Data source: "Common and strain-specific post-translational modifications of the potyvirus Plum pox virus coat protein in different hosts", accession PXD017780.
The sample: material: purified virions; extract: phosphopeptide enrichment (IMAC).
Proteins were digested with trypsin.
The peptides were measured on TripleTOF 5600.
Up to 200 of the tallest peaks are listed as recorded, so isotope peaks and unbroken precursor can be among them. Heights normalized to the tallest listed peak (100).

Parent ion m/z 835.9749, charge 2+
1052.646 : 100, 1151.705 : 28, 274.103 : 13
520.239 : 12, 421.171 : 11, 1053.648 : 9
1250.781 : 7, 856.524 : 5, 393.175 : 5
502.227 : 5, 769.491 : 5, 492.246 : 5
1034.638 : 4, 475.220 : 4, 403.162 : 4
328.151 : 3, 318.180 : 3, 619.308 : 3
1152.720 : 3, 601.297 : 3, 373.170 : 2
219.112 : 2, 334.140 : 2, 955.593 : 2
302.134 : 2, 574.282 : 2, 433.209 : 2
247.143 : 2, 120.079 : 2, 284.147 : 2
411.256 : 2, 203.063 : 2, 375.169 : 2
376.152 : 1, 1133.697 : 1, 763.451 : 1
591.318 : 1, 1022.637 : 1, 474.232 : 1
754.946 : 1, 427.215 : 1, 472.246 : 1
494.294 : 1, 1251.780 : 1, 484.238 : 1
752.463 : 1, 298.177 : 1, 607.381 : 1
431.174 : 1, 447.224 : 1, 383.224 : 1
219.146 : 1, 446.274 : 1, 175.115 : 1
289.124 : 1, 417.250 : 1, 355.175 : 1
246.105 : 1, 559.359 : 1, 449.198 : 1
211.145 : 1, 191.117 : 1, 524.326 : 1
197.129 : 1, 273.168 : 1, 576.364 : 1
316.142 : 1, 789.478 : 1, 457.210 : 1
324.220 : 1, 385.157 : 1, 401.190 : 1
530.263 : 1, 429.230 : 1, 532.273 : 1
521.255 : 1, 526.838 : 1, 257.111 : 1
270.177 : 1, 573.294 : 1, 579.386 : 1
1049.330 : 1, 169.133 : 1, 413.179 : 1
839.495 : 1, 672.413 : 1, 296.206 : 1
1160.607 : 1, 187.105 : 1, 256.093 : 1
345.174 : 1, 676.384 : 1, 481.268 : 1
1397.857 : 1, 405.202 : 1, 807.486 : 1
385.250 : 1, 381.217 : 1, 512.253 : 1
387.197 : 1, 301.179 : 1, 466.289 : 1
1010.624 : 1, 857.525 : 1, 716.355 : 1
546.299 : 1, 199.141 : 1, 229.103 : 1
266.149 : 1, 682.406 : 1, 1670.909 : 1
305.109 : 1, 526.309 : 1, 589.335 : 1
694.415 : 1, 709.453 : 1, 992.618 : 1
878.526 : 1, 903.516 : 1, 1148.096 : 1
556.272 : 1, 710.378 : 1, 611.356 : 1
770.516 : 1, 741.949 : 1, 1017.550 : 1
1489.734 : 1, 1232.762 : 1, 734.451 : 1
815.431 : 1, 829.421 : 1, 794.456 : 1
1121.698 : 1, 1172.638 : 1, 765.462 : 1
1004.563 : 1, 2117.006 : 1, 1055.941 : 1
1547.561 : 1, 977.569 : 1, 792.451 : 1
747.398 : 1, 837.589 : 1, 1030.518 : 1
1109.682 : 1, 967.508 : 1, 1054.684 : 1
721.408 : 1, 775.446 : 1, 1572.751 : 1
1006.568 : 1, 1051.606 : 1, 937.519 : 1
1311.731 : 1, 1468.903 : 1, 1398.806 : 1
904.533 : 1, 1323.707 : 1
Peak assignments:
F immonium 120.079
int. VP-28 169.133
int. AF-28 191.117
int. VP 197.129
b2 203.063
int. PL 211.145
int. AF 219.112
a3 246.105
int. FV 247.143
b3-18 256.093
b3 274.103
int. SPL 298.177
int. AFV 318.180
int. DAF 334.140
a4 393.175
b4-18 403.162
int. SPLL 411.256
int. AFVV 417.250
b4 421.171
int. DAFV 433.209
y4 446.274
a5 492.246
int. PVSPL 494.294
b5-18 502.227
b5 520.239
y5 559.359
y11(2+) 576.364
b6-18 601.297
int. PVSPLL 607.381
b6 619.308
b7 716.355
y7-17 752.463
y7 769.491
b8 815.431
y8-17 839.495
y8 856.524
y8 iso1 857.525
y9 955.593
y10-18 1034.638
y10 1052.646
y10 iso1 1053.648
y11-18 1133.697
y11 1151.705
y12-18 1232.762
y12 1250.781
y12 iso1 1251.780
y13 1397.857
Sequence: SDAFVVPVSPLLSLAR (confidence 99%)
Modifications: none | Theoretical neutral mass: 1669.9403 Da | Matched intensity: 77% | Bond coverage: 10 of 15 | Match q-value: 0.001